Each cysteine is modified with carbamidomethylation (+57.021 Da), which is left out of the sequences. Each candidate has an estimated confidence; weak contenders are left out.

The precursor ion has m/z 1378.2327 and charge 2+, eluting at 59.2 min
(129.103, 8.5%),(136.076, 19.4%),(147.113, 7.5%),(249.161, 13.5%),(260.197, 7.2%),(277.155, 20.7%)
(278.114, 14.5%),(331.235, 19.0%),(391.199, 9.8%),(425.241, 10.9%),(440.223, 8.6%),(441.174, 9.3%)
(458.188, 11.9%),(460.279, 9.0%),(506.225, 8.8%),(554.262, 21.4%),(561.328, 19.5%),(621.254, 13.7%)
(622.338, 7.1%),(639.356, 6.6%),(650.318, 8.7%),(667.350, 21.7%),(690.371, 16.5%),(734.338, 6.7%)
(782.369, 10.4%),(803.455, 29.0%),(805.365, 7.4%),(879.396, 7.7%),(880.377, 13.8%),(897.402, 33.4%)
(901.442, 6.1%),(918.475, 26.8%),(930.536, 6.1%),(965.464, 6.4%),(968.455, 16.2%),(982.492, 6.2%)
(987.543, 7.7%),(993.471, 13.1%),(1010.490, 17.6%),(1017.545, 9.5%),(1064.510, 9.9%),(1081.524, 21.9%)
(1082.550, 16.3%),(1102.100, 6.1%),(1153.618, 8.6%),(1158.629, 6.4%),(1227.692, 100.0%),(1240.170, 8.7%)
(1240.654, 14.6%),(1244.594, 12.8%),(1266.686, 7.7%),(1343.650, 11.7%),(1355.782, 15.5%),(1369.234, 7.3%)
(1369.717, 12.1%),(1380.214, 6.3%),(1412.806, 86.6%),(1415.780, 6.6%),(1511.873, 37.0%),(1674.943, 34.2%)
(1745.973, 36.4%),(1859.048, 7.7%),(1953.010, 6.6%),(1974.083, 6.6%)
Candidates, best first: {"LYYNLDDIAYVGKPLVDIETEALK": "99%"}
Modifications: none; Chemical formula: C128H199N27O40; Theoretical neutral mass: 2754.4368 Da; Error: +5.1 ppm; Taxon: Homo sapiens; Precursor neutral mass: 2754.451 Da; Order not fixed by the main ion series: L1-Y2, P14-L15
Peak labels:
(129.103, 8.5%) y1-H2O,(136.076, 19.4%) imm. Y,(147.113, 7.5%) y1,(249.161, 13.5%) a2,(260.197, 7.2%) y2,(277.155, 20.7%) b2
(278.114, 14.5%) internal-YN,(331.235, 19.0%) y3,(391.199, 9.8%) internal-YNL,(425.241, 10.9%) internal-PLVD,(440.223, 8.6%) b3,(441.174, 9.3%) n/a
(458.188, 11.9%) internal-NLDD,(460.279, 9.0%) y4,(506.225, 8.8%) internal-YNLD,(554.262, 21.4%) b4,(561.328, 19.5%) y5,(621.254, 13.7%) n/a
(622.338, 7.1%) n/a,(639.356, 6.6%) a5,(650.318, 8.7%) b5-NH3,(667.350, 21.7%) b5,(690.371, 16.5%) y6,(734.338, 6.7%) n/a
(782.369, 10.4%) b6,(803.455, 29.0%) y7,(805.365, 7.4%) n/a,(879.396, 7.7%) b7-H2O,(880.377, 13.8%) b7-NH3,(897.402, 33.4%) b7
(901.442, 6.1%) y8-NH3,(918.475, 26.8%) y8,(930.536, 6.1%) n/a,(965.464, 6.4%) n/a,(968.455, 16.2%) n/a,(982.492, 6.2%) a8
(987.543, 7.7%) y18^2+,(993.471, 13.1%) b8-NH3,(1010.490, 17.6%) b8,(1017.545, 9.5%) y9,(1064.510, 9.9%) b9-NH3,(1081.524, 21.9%) b9
(1082.550, 16.3%) n/a,(1102.100, 6.1%) n/a,(1153.618, 8.6%) n/a,(1158.629, 6.4%) y21^2+,(1227.692, 100.0%) y11,(1240.170, 8.7%) y22^2+
(1240.654, 14.6%) n/a,(1244.594, 12.8%) b10,(1266.686, 7.7%) n/a,(1343.650, 11.7%) b11,(1355.782, 15.5%) y12,(1369.234, 7.3%) prec-H2O^2+
(1369.717, 12.1%) prec-NH3^2+,(1380.214, 6.3%) n/a,(1412.806, 86.6%) y13,(1415.780, 6.6%) n/a,(1511.873, 37.0%) y14,(1674.943, 34.2%) y15
(1745.973, 36.4%) y16,(1859.048, 7.7%) y17,(1953.010, 6.6%) b17,(1974.083, 6.6%) y18

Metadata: The sample was prepared from Homo sapiens. Proteolysis: trypsin. Which fragmentation method? HCD.